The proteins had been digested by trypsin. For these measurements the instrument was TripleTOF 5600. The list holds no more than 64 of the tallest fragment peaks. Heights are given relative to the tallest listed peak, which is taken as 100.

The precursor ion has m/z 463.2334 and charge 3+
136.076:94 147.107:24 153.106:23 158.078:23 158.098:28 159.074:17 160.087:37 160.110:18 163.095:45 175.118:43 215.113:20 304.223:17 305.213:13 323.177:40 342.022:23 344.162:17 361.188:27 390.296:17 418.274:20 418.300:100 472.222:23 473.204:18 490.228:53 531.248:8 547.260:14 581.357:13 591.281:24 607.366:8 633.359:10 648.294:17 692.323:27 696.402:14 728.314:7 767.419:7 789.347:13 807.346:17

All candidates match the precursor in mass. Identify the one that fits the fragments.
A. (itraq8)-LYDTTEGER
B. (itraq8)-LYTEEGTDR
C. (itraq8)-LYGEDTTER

A
Matched b and y ions by option: 8 for A, 4 for B and 5 for C.

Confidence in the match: high, 99%
Fragment ions:
136.076  Y immonium
175.118  y1+
305.213  whole tag
344.162  y3-NH3+
361.188  y3+
390.296  a1+
418.300  b1+
472.222  y4-H2O+
473.204  y4-NH3+
490.228  y4+
581.357  b2+
591.281  y5+
692.323  y6+
789.347  y7-H2O+
807.346  y7+